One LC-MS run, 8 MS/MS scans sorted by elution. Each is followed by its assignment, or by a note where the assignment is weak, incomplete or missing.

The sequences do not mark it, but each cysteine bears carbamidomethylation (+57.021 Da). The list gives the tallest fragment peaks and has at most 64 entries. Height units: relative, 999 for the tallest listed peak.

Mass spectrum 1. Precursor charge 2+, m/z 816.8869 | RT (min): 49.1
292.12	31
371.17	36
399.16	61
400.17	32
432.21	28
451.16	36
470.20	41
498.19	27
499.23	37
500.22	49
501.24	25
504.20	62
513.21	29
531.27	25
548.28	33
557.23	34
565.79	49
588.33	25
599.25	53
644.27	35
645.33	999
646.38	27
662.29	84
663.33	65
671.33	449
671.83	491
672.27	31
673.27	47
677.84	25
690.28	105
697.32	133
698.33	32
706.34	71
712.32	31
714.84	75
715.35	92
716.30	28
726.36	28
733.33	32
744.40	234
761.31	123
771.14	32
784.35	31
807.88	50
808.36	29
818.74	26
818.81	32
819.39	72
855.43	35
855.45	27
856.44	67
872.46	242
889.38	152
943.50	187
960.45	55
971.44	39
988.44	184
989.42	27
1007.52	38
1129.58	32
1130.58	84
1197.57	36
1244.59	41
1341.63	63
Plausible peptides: {"FGSPDWAQVPCLQK": "99%"}
Chemical formula: C74H109N19O21S
Calculated monoisotopic mass: 1631.7766 Da
Order not fixed by the main ion series: F1-G2, C11-K14
Peak annotations:
292.12	31	b_3
371.17	36	b_4-H2O
399.16	61	unassigned
400.17	32	unassigned
432.21	28	unassigned
451.16	36	unassigned
470.20	41	int PDWA
498.19	27	unassigned
499.23	37	int PCLQ
500.22	49	unassigned
501.24	25	unassigned
504.20	62	b_5
513.21	29	unassigned
531.27	25	unassigned
548.28	33	y_4
557.23	34	unassigned
565.79	49	unassigned
588.33	25	unassigned
599.25	53	unassigned
644.27	35	unassigned
645.33	999	y_5
646.38	27	unassigned
662.29	84	a_6
663.33	65	unassigned
671.33	449	y_11 2+
671.83	491	y_11 2+ iso1
672.27	31	b_6-H2O
673.27	47	unassigned
677.84	25	unassigned
690.28	105	b_6
697.32	133	int PDWAQV
698.33	32	unassigned
706.34	71	y_12-NH3 2+
712.32	31	unassigned
714.84	75	y_12 2+
715.35	92	y_12 2+ iso1
716.30	28	unassigned
726.36	28	unassigned
733.33	32	unassigned
744.40	234	y_6
761.31	123	b_7
771.14	32	unassigned
784.35	31	unassigned
807.88	50	precursor-H2O 2+
808.36	29	precursor-NH3 2+
818.74	26	unassigned
818.81	32	unassigned
819.39	72	unassigned
855.43	35	y_7-NH3
855.45	27	unassigned
856.44	67	unassigned
872.46	242	y_7
889.38	152	b_8
943.50	187	y_8
960.45	55	a_9
971.44	39	unassigned
988.44	184	b_9
989.42	27	unassigned
1007.52	38	unassigned
1129.58	32	y_9
1130.58	84	unassigned
1197.57	36	unassigned
1244.59	41	y_10
1341.63	63	y_11

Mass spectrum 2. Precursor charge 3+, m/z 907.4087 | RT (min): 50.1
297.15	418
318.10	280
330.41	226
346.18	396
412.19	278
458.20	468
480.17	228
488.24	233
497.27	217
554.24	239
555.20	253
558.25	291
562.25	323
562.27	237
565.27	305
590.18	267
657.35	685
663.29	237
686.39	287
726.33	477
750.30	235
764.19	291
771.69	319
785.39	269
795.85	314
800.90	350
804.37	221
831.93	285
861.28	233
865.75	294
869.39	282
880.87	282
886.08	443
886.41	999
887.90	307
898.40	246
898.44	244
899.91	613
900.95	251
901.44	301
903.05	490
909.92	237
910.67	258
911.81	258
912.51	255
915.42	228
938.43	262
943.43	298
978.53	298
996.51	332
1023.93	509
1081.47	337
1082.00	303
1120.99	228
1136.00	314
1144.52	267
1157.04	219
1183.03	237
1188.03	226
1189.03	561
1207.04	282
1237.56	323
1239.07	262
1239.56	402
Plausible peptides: {"M[Oxidation]VVSQIDGHMSGQMVEHLMNSVM[Oxidation]K": "35%", "M[Oxidation]VVSQIDGHMSGQMVEHLM[Oxidation]NSVMK": "30%", "M[Oxidation]VVSQIDGHMSGQM[Oxidation]VEHLMNSVMK": "15%", "M[Oxidation]VVSQIDGHM[Oxidation]SGQMVEHLMNSVMK": "5%"}
Localization is not certain.
Peak annotations (top candidate):
297.15	418	unassigned
318.10	280	unassigned
330.41	226	unassigned
346.18	396	b_3
412.19	278	unassigned
458.20	468	unassigned
480.17	228	unassigned
488.24	233	y_8 2+
497.27	217	b_5-CH4SO
554.24	239	unassigned
555.20	253	unassigned
558.25	291	unassigned
562.25	323	unassigned
562.27	237	unassigned
565.27	305	unassigned
590.18	267	unassigned
657.35	685	unassigned
663.29	237	unassigned
686.39	287	unassigned
726.33	477	unassigned
750.30	235	b_14-H2O 2+
764.19	291	unassigned
771.69	319	unassigned
785.39	269	unassigned
795.85	314	unassigned
800.90	350	unassigned
804.37	221	unassigned
831.93	285	unassigned
861.28	233	unassigned
865.75	294	unassigned
869.39	282	y_15 2+
880.87	282	unassigned
886.08	443	precursor-CH4SO 3+
886.41	999	precursor-CH4SO 3+ iso1
887.90	307	unassigned
898.40	246	unassigned
898.44	244	unassigned
899.91	613	unassigned
900.95	251	unassigned
901.44	301	unassigned
903.05	490	unassigned
909.92	237	unassigned
910.67	258	unassigned
911.81	258	unassigned
912.51	255	unassigned
915.42	228	unassigned
938.43	262	unassigned
943.43	298	unassigned
978.53	298	unassigned
996.51	332	unassigned
1023.93	509	y_18 2+
1081.47	337	unassigned
1082.00	303	unassigned
1120.99	228	b_20 2+
1136.00	314	y_20-NH3 2+
1144.52	267	y_20 2+
1157.04	219	unassigned
1183.03	237	unassigned
1188.03	226	y_21 2+
1189.03	561	unassigned
1207.04	282	unassigned
1237.56	323	y_22 2+
1239.07	262	unassigned
1239.56	402	unassigned

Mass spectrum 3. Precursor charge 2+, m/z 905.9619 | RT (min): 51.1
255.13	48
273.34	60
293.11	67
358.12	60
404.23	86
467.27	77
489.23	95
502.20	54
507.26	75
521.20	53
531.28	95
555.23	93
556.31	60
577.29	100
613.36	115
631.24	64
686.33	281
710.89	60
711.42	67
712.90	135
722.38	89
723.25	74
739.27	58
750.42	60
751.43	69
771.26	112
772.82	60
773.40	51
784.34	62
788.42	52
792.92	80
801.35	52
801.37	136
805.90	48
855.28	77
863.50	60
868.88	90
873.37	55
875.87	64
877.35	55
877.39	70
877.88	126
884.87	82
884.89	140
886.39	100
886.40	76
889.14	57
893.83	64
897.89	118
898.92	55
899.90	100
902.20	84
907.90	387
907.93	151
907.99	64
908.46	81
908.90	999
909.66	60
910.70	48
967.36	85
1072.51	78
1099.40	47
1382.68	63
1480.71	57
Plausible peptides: {"SLDIFDEQLHPLAQGK": "90%"}
Chemical formula: C81H127N21O26
Calculated monoisotopic mass: 1809.9261 Da
Order not fixed by the main ion series: S1-L2, D3-I4, F5-Q8, P11-K16
Peak annotations:
255.13	48	unassigned
273.34	60	unassigned
293.11	67	unassigned
358.12	60	unassigned
404.23	86	unassigned
467.27	77	unassigned
489.23	95	unassigned
502.20	54	unassigned
507.26	75	unassigned
521.20	53	unassigned
531.28	95	unassigned
555.23	93	unassigned
556.31	60	unassigned
577.29	100	unassigned
613.36	115	y_6
631.24	64	unassigned
686.33	281	unassigned
710.89	60	unassigned
711.42	67	unassigned
712.90	135	unassigned
722.38	89	unassigned
723.25	74	unassigned
739.27	58	unassigned
750.42	60	y_7
751.43	69	unassigned
771.26	112	unassigned
772.82	60	unassigned
773.40	51	unassigned
784.34	62	unassigned
788.42	52	unassigned
792.92	80	unassigned
801.35	52	unassigned
801.37	136	unassigned
805.90	48	y_14 2+
855.28	77	unassigned
863.50	60	y_8
868.88	90	unassigned
873.37	55	unassigned
875.87	64	unassigned
877.35	55	unassigned
877.39	70	unassigned
877.88	126	unassigned
884.87	82	unassigned
884.89	140	unassigned
886.39	100	unassigned
886.40	76	unassigned
889.14	57	unassigned
893.83	64	unassigned
897.89	118	unassigned
898.92	55	unassigned
899.90	100	unassigned
902.20	84	unassigned
907.90	387	unassigned
907.93	151	unassigned
907.99	64	unassigned
908.46	81	unassigned
908.90	999	unassigned
909.66	60	unassigned
910.70	48	unassigned
967.36	85	unassigned
1072.51	78	unassigned
1099.40	47	unassigned
1382.68	63	y_12
1480.71	57	unassigned

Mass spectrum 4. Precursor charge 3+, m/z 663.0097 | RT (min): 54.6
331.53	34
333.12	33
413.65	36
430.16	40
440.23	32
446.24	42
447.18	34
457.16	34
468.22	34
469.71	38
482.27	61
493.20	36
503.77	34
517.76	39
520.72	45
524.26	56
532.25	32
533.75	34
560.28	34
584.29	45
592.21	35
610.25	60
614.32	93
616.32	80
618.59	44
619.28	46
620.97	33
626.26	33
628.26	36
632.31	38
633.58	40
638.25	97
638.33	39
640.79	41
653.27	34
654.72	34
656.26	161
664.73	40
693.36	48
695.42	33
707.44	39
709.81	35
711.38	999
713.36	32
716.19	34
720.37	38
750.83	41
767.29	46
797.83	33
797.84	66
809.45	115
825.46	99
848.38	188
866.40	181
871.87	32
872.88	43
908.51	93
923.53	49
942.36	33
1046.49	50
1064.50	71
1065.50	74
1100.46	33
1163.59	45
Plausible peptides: {"EPEHYPLPTVLPPLCPK": "90%"}
Chemical formula: C93H143N21O25S
Calculated monoisotopic mass: 1986.0285 Da
Order not fixed by the main ion series: E1-H4, P6-L7, P8-T9, V10-L11, P13-K17
Peak annotations:
331.53	34	unassigned
333.12	33	unassigned
413.65	36	unassigned
430.16	40	unassigned
440.23	32	unassigned
446.24	42	unassigned
447.18	34	unassigned
457.16	34	unassigned
468.22	34	int PPLC
469.71	38	unassigned
482.27	61	unassigned
493.20	36	b_4
503.77	34	unassigned
517.76	39	unassigned
520.72	45	unassigned
524.26	56	unassigned
532.25	32	unassigned
533.75	34	unassigned
560.28	34	unassigned
584.29	45	unassigned
592.21	35	unassigned
610.25	60	unassigned
614.32	93	y_5
616.32	80	unassigned
618.59	44	unassigned
619.28	46	unassigned
620.97	33	unassigned
626.26	33	unassigned
628.26	36	a_5
632.31	38	unassigned
633.58	40	unassigned
638.25	97	b_5-H2O
638.33	39	unassigned
640.79	41	unassigned
653.27	34	unassigned
654.72	34	unassigned
656.26	161	b_5
664.73	40	unassigned
693.36	48	unassigned
695.42	33	unassigned
707.44	39	unassigned
709.81	35	unassigned
711.38	999	y_6
713.36	32	unassigned
716.19	34	unassigned
720.37	38	unassigned
750.83	41	unassigned
767.29	46	unassigned
797.83	33	unassigned
797.84	66	unassigned
809.45	115	unassigned
825.46	99	unassigned
848.38	188	b_7-H2O
866.40	181	b_7
871.87	32	unassigned
872.88	43	unassigned
908.51	93	unassigned
923.53	49	y_8
942.36	33	unassigned
1046.49	50	b_9-H2O
1064.50	71	b_9
1065.50	74	b_9 iso1
1100.46	33	unassigned
1163.59	45	unassigned

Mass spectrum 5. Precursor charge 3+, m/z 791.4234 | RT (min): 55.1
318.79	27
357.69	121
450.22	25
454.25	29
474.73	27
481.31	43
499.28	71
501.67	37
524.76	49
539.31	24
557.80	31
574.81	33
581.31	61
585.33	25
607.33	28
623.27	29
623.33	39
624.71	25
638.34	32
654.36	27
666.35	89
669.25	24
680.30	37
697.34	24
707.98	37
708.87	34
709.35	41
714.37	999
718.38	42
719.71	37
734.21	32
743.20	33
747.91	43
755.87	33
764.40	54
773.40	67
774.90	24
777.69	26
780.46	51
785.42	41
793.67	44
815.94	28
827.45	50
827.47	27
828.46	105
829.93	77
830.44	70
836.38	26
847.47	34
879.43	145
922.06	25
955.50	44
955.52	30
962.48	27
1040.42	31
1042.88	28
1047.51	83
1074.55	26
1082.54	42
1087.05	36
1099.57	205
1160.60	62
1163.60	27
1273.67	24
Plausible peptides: {"AKPGSFYQPALLGSQIPEEALR": "90%"}
Chemical formula: C108H170N28O32
Calculated monoisotopic mass: 2371.2536 Da
Order not fixed by the main ion series: A1-K2, P3-Q8, P9-A10, G13-S14, P17-R22
Peak annotations:
318.79	27	unassigned
357.69	121	y_6 2+
450.22	25	unassigned
454.25	29	unassigned
474.73	27	unassigned
481.31	43	unassigned
499.28	71	unassigned
501.67	37	unassigned
524.76	49	unassigned
539.31	24	int PALLGS
557.80	31	unassigned
574.81	33	unassigned
581.31	61	unassigned
585.33	25	unassigned
607.33	28	unassigned
623.27	29	unassigned
623.33	39	unassigned
624.71	25	unassigned
638.34	32	unassigned
654.36	27	y_12-H2O 2+
666.35	89	unassigned
669.25	24	unassigned
680.30	37	int PGSFYQ
697.34	24	y_6-NH3
707.98	37	unassigned
708.87	34	unassigned
709.35	41	unassigned
714.37	999	y_6
718.38	42	unassigned
719.71	37	unassigned
734.21	32	unassigned
743.20	33	unassigned
747.91	43	unassigned
755.87	33	unassigned
764.40	54	b_15-H2O 2+
773.40	67	b_15 2+
774.90	24	unassigned
777.69	26	unassigned
780.46	51	unassigned
785.42	41	precursor-H2O 3+
793.67	44	unassigned
815.94	28	unassigned
827.45	50	unassigned
827.47	27	y_7
828.46	105	unassigned
829.93	77	b_16 2+
830.44	70	unassigned
836.38	26	unassigned
847.47	34	unassigned
879.43	145	b_8
922.06	25	unassigned
955.50	44	unassigned
955.52	30	y_8
962.48	27	unassigned
1040.42	31	unassigned
1042.88	28	unassigned
1047.51	83	b_10
1074.55	26	unassigned
1082.54	42	y_10-NH3
1087.05	36	y_20 2+
1099.57	205	y_10
1160.60	62	b_11
1163.60	27	unassigned
1273.67	24	b_12

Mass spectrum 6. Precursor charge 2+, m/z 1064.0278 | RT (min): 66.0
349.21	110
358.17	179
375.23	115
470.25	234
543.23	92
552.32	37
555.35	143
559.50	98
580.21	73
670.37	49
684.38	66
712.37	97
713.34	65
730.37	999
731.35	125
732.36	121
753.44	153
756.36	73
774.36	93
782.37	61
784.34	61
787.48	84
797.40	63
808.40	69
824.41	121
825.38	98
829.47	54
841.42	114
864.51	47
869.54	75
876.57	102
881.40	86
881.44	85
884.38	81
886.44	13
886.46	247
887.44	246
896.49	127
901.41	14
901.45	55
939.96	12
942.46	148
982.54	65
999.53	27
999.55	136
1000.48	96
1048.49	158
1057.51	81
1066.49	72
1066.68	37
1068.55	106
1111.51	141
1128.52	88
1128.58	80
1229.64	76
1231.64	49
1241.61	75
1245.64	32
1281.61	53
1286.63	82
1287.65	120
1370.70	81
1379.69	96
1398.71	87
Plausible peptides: {"NLELLEEGTELGVPEESLR": "90%"}
Chemical formula: C91H151N23O35
Calculated monoisotopic mass: 2126.0743 Da
Order not fixed by the main ion series: N1-L4, L5-E7, G12-V13, P14-E16, S17-R19
Peak annotations:
349.21	110	unassigned
358.17	179	unassigned
375.23	115	y_3
470.25	234	b_4
543.23	92	unassigned
552.32	37	unassigned
555.35	143	unassigned
559.50	98	unassigned
580.21	73	unassigned
670.37	49	unassigned
684.38	66	unassigned
712.37	97	y_6-H2O
713.34	65	y_6-NH3
730.37	999	y_6
731.35	125	unassigned
732.36	121	unassigned
753.44	153	unassigned
756.36	73	unassigned
774.36	93	unassigned
782.37	61	unassigned
784.34	61	unassigned
787.48	84	unassigned
797.40	63	unassigned
808.40	69	unassigned
824.41	121	b_7-NH3
825.38	98	unassigned
829.47	54	unassigned
841.42	114	b_7
864.51	47	unassigned
869.54	75	unassigned
876.57	102	unassigned
881.40	86	b_8-NH3
881.44	85	unassigned
884.38	81	unassigned
886.44	13	unassigned
886.46	247	y_8
887.44	246	unassigned
896.49	127	unassigned
901.41	14	unassigned
901.45	55	unassigned
939.96	12	unassigned
942.46	148	unassigned
982.54	65	unassigned
999.53	27	unassigned
999.55	136	y_9
1000.48	96	unassigned
1048.49	158	unassigned
1057.51	81	unassigned
1066.49	72	unassigned
1066.68	37	unassigned
1068.55	106	unassigned
1111.51	141	b_10-NH3
1128.52	88	b_10
1128.58	80	y_10
1229.64	76	y_11
1231.64	49	unassigned
1241.61	75	b_11
1245.64	32	unassigned
1281.61	53	b_12-NH3
1286.63	82	y_12
1287.65	120	unassigned
1370.70	81	unassigned
1379.69	96	b_13-H2O
1398.71	87	unassigned

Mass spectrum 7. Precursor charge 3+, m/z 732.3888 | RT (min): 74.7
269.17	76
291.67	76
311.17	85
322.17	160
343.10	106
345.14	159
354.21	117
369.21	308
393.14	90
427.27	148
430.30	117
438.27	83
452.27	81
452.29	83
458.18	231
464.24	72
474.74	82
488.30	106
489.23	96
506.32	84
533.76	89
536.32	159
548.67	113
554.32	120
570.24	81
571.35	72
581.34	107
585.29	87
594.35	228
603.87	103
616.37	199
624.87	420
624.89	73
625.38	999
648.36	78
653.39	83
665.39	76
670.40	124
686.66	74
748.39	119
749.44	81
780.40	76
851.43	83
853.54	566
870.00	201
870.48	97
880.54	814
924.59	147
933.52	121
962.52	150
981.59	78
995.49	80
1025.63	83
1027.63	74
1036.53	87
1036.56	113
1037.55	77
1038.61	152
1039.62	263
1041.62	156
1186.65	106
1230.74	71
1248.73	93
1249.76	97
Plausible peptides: {"[Acetyl]-ASEQPLAAVTCTAPVNIAVIK": "90%"}
Chemical formula: C96H163N25O31S
Calculated monoisotopic mass: 2194.1668 Da
Order not fixed by the main ion series: A1-E3, P5-C11, P14-I17, A18-K21
Peak annotations:
269.17	76	unassigned
291.67	76	unassigned
311.17	85	unassigned
322.17	160	unassigned
343.10	106	unassigned
345.14	159	unassigned
354.21	117	unassigned
369.21	308	unassigned
393.14	90	unassigned
427.27	148	y_8 2+
430.30	117	y_4
438.27	83	unassigned
452.27	81	unassigned
452.29	83	unassigned
458.18	231	b_4
464.24	72	unassigned
474.74	82	unassigned
488.30	106	unassigned
489.23	96	unassigned
506.32	84	unassigned
533.76	89	unassigned
536.32	159	unassigned
548.67	113	unassigned
554.32	120	unassigned
570.24	81	unassigned
571.35	72	unassigned
581.34	107	unassigned
585.29	87	unassigned
594.35	228	unassigned
603.87	103	unassigned
616.37	199	unassigned
624.87	420	unassigned
624.89	73	unassigned
625.38	999	unassigned
648.36	78	unassigned
653.39	83	unassigned
665.39	76	unassigned
670.40	124	unassigned
686.66	74	unassigned
748.39	119	unassigned
749.44	81	unassigned
780.40	76	unassigned
851.43	83	unassigned
853.54	566	y_8
870.00	201	unassigned
870.48	97	unassigned
880.54	814	unassigned
924.59	147	y_9
933.52	121	y_18 2+
962.52	150	unassigned
981.59	78	unassigned
995.49	80	unassigned
1025.63	83	y_10
1027.63	74	unassigned
1036.53	87	unassigned
1036.56	113	unassigned
1037.55	77	unassigned
1038.61	152	unassigned
1039.62	263	unassigned
1041.62	156	unassigned
1186.65	106	unassigned
1230.74	71	unassigned
1248.73	93	unassigned
1249.76	97	unassigned

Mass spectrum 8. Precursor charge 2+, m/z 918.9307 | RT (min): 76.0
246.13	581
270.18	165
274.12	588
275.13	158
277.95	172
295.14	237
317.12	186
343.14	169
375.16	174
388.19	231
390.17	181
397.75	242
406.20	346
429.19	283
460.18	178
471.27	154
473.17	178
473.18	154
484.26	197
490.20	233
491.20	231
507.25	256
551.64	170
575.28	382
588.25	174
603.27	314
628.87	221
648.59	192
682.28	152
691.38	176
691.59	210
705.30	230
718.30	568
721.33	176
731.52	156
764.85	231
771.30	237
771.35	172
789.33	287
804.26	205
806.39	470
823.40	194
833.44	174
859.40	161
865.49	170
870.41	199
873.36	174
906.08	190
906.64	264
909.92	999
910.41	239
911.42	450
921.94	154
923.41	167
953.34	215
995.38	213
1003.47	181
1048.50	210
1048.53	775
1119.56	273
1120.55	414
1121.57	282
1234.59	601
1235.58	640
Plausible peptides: {"CLTDLDAEIDALTQMK": "99%"}
Chemical formula: C76H129N19O29S2
Calculated monoisotopic mass: 1835.8645 Da
Order not fixed by the main ion series: C1-L2, E8-I9, A11-L12, Q14-K16
Peak annotations:
246.13	581	a_2
270.18	165	unassigned
274.12	588	b_2
275.13	158	unassigned
277.95	172	unassigned
295.14	237	unassigned
317.12	186	unassigned
343.14	169	unassigned
375.16	174	b_3
388.19	231	unassigned
390.17	181	unassigned
397.75	242	unassigned
406.20	346	y_3
429.19	283	unassigned
460.18	178	unassigned
471.27	154	unassigned
473.17	178	unassigned
473.18	154	unassigned
484.26	197	unassigned
490.20	233	b_4
491.20	231	unassigned
507.25	256	y_4
551.64	170	unassigned
575.28	382	a_5
588.25	174	unassigned
603.27	314	b_5
628.87	221	unassigned
648.59	192	unassigned
682.28	152	unassigned
691.38	176	y_6
691.59	210	unassigned
705.30	230	unassigned
718.30	568	b_6
721.33	176	unassigned
731.52	156	unassigned
764.85	231	unassigned
771.30	237	unassigned
771.35	172	unassigned
789.33	287	b_7
804.26	205	unassigned
806.39	470	y_7
823.40	194	unassigned
833.44	174	unassigned
859.40	161	unassigned
865.49	170	unassigned
870.41	199	unassigned
873.36	174	unassigned
906.08	190	unassigned
906.64	264	unassigned
909.92	999	precursor-H2O 2+
910.41	239	precursor-NH3 2+
911.42	450	unassigned
921.94	154	unassigned
923.41	167	unassigned
953.34	215	unassigned
995.38	213	unassigned
1003.47	181	unassigned
1048.50	210	unassigned
1048.53	775	y_9
1119.56	273	y_10
1120.55	414	unassigned
1121.57	282	unassigned
1234.59	601	y_11
1235.58	640	y_11 iso1

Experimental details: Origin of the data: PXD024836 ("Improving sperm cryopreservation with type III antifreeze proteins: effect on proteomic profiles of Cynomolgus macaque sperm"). enzyme=trypsin. Which instrument? timsTOF Pro.